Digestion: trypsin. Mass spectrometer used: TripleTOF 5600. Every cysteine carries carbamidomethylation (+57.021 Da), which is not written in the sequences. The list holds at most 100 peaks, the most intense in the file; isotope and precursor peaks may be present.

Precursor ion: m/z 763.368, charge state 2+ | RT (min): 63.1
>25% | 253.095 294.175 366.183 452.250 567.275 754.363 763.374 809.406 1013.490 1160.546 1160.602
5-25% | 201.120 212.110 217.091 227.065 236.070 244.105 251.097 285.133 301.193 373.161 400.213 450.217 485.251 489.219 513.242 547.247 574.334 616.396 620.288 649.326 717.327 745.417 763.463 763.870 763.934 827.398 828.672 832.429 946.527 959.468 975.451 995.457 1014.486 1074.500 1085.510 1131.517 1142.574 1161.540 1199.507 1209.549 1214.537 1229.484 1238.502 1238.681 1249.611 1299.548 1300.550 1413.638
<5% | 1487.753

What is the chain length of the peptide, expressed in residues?
The peptide has 13 residues.

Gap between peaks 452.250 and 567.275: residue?
The residue matching the gap of 115.025 is aspartate (D), residue mass 115.027.

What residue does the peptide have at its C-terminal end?
Lysine (K)

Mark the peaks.
201.120  a2
253.095  internal-DH
285.133  internal-HF
366.183  b3
452.250  y4
485.251  a4
513.242  b4
567.275  y5
649.326  y11++
717.327  b6
754.363  parent-H2O++
763.374  parent++
763.870  parent++ isotope
809.406  y7
959.468  b8
1013.490  y9
1014.486  y9 isotope
1074.500  b9
1131.517  b10
1142.574  y10-H2O
1160.546  y10
1161.540  y10 isotope
1214.537  b11-H2O

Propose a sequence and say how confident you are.
IDHFGFLEDGTFK, 99%

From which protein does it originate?
Lysosomal Pro-X carboxypeptidase (prcp, A0A8K9XBW1), residues 63 to 75.